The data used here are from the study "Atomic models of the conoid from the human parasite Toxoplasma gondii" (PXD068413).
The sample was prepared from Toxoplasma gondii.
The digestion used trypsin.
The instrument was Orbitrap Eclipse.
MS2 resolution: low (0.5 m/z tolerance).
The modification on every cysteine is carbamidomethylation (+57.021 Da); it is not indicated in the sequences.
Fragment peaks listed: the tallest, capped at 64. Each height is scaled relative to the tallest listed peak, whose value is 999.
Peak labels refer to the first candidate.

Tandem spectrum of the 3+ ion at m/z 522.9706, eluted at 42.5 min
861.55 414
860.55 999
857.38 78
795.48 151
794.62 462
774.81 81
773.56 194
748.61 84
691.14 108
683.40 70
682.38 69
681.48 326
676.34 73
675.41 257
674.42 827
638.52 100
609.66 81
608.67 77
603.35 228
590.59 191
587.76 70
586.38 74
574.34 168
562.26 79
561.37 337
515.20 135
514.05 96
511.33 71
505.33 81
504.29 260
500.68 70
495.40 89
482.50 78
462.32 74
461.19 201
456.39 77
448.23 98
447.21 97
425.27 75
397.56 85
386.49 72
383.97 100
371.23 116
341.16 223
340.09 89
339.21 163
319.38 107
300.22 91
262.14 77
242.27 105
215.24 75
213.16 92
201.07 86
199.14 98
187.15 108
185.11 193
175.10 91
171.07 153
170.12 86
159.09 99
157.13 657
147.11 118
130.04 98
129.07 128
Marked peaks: 147.11 = y1 +K; 319.38 = y3 +TA; 447.21 = y4 +Q; 504.29 = y5 +G; 603.35 = y6 +V; 674.42 = y7 +A; 773.56 = y8 +V; 691.14 = y13++; 748.61 = y14++ +D; 187.15 = b2 +AD; 300.22 = b3 +L; 456.39 = b4 +R; 681.48 = b6 +PQ; 794.62 = b7 +I; 586.38 = y6-NH3; 159.09 = a2; 505.33 = y5 isotope; 682.38 = b6 isotope; 795.48 = b7 isotope
Call: ADLRPQIVAVGQTAK
Conf.: 99%
Mass error: +0.7 ppm
Share of listed intensity explained: 34%
Precursor neutral mass: 1565.890 Da